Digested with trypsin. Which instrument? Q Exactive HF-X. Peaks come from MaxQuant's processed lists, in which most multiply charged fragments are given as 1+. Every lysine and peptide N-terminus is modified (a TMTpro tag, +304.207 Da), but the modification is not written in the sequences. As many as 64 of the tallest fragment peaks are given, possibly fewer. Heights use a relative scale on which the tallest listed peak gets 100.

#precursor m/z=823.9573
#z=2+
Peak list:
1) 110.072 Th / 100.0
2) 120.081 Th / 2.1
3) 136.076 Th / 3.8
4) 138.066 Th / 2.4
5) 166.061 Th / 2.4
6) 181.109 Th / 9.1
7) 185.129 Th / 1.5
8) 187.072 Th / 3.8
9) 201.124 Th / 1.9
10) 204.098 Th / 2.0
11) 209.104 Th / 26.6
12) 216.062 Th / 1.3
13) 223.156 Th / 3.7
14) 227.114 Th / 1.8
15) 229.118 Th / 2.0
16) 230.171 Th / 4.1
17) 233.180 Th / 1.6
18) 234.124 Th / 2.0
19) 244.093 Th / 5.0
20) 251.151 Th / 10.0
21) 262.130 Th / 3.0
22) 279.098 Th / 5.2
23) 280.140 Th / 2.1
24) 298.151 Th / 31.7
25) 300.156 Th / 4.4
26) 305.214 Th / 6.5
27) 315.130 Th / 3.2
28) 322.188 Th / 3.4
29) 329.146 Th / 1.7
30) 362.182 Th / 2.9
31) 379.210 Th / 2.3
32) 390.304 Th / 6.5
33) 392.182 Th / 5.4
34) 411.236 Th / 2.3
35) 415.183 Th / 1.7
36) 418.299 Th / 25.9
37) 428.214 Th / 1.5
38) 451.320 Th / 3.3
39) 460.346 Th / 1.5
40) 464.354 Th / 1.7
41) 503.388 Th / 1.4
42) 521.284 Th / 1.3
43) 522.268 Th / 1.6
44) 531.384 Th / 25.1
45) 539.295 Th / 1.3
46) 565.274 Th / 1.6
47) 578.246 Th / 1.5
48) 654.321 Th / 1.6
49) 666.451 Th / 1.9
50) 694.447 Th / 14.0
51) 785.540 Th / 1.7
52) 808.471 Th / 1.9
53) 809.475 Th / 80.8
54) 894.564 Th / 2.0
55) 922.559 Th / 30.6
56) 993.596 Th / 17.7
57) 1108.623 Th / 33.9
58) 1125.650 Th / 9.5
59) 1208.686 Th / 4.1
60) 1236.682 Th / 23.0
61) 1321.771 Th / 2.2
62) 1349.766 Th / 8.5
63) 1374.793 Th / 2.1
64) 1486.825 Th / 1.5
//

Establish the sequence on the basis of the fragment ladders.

The precursor ion at m/z 823.9573 carries charge 2+, so its neutral mass is 1645.900 Da.

y ions read from the C-terminal end; the starting point is water plus a proton (19.018):
y? 298.151: +279.133 = an unread stretch
y? 411.236: +113.085 = L/I
y? 539.295: +128.059 = Q
y? 654.321: +115.026 = D
From: last y ion; to: whole peptide (MH+); difference: 992.59 = an unread stretch

b series, N-terminal residue first, counted from a proton (1.007):
b1 418.299: +417.292 = L/I with the terminal +304.21
b2 531.384: +113.085 = L/I
b3 694.447: +163.063 = Y
b4 809.475: +115.028 = D
b5 922.559: +113.084 = L/I
b6 993.596: +71.037 = A
b7 1108.623: +115.027 = D
b8 1236.682: +128.059 = Q
b9 1349.766: +113.084 = L/I
b10 1486.825: +137.059 = H
Remainder from the last b ion to MH+ minus water: 142.07 = possibly A + A

Reading, N- to C-terminus: LLYDLADQLH[142.07 Da] (unresolved stretches are given as masses). Each L may be isoleucine.

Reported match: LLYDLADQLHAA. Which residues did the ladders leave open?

The gap of 142.07 is AA, calculated 142.074.
The whole peptide comes to 1645.900 Da, against 1645.900 measured.

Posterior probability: 0.99
What each peak is: 110.072 (Imm-H), 136.076 (Imm-Y), 181.109 (internal HA-CO), 185.129 (internal LA), 187.072 (internal AD), 201.124 (internal DL-CO), 209.104 (internal HA), 223.156 (internal LH-CO), 229.118 (internal DL), 244.093 (internal DQ), 251.151 (internal LH), 279.098 (internal YD), 280.140 (y3-H2O), 298.151 (y3), 300.156 (internal DLA), 305.214 (cleaved tag), 315.130 (internal ADQ), 322.188 (internal LHA), 379.210 (internal QLH), 390.304 (a1), 392.182 (internal LYD), 411.236 (y4), 415.183 (internal DLAD), 418.299 (b1), 428.214 (internal LADQ), 503.388 (a2), 522.268 (y5-NH3), 531.384 (b2), 539.295 (y5), 654.321 (y6), 666.451 (a3), 694.447 (b3), 809.475 (b4), 894.564 (a5), 922.559 (b5), 993.596 (b6), 1108.623 (b7), 1208.686 (a8), 1236.682 (b8), 1321.771 (a9), 1349.766 (b9), 1486.825 (b10)